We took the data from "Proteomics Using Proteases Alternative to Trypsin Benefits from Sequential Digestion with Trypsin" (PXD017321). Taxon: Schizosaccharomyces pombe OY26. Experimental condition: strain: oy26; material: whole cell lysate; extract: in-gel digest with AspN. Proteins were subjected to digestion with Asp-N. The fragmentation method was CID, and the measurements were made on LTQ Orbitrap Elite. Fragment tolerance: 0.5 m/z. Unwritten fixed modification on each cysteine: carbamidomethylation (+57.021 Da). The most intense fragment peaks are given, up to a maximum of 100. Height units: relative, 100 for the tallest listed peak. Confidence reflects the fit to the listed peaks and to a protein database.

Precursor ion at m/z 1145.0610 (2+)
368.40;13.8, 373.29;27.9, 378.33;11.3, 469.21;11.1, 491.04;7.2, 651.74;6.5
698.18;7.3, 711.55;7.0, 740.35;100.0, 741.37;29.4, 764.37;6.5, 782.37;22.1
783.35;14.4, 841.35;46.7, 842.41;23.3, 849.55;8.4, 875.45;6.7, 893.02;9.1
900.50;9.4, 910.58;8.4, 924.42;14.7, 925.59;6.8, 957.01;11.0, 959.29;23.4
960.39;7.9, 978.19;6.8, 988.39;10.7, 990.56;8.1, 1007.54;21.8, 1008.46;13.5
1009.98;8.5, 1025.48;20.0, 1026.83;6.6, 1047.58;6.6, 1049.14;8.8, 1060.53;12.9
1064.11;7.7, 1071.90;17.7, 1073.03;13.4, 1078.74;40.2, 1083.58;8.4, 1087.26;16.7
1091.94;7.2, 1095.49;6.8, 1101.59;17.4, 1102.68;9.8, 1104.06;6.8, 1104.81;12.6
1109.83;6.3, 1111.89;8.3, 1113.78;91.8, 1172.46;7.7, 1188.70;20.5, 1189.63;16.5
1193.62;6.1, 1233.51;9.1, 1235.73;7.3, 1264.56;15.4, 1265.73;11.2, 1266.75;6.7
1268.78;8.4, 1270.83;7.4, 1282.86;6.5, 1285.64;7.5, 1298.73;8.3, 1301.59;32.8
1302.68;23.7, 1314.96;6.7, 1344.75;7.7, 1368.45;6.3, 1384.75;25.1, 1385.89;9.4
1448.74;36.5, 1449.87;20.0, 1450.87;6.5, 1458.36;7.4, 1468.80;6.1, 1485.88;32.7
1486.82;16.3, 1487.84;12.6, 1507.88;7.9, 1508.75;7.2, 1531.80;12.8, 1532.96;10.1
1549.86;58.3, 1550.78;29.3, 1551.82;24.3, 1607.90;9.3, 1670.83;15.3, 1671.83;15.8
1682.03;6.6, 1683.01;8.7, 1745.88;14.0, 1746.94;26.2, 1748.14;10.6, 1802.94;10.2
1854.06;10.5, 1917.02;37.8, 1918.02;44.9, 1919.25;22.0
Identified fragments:
| m/z | ion |
|---|---|
| 373.29 | y4 |
| 740.35 | y8 |
| 841.35 | y9 +T |
| 988.39 | y10 +M[Oxidation] |
| 1101.59 | y11 +L |
| 1264.56 | y12 +Y |
| 1507.88 | y14 +KD |
| 1670.83 | y15 +Y |
| 378.33 | b3 +DYV |
| 491.04 | b4 +L |
| 782.37 | b6 +KY |
| 910.58 | b7 +K |
| 1025.48 | b8 +D |
| 1188.70 | b9 +Y |
| 1301.59 | b10 +L |
| 1448.74 | b11 +M[Oxidation] |
| 1549.86 | b12 +T |
| 1745.88 | b14 +PV |
| 1802.94 | b15 +G |
| 1917.02 | b16 +N |
| 469.21 | y5-H2O |
| 1083.58 | y11-H2O |
| 1078.74 | y19-H2O²⁺ |
| 764.37 | b6-H2O |
| 1007.54 | b8-H2O |
| 1531.80 | b12-H2O |
| 741.37 | y8 iso1 |
| 783.35 | b6 iso1 |
| 842.41 | y9 iso1 |
| 1102.68 | y11 iso1 |
| 1189.63 | b9 iso1 |
| 1265.73 | y12 iso1 |
| 1302.68 | b10 iso1 |
| 1449.87 | b11 iso1 |
| 1508.75 | y14 iso1 |
| 1532.96 | b12-H2O iso1 |
| 1550.78 | b12 iso1 |
| 1671.83 | y15 iso1 |
| 1918.02 | b16 iso1 |
Possible identities:
#1 DYVLKYKDYLM[Oxidation]TPVGNPEGA | 99%
Modifications: oxidation on M11
Molecular formula: C104H157N23O33S
Precursor error: +1.7 ppm
Intensity explained: 55%
Bond coverage: 13 of 19
From protein: Fructose-bisphosphate aldolase (fba1, P36580)
Location: 301-320
Neutral mass: 2288.107 Da
Residues the ladder does not order: D1-V3, P13-V14, P17-A20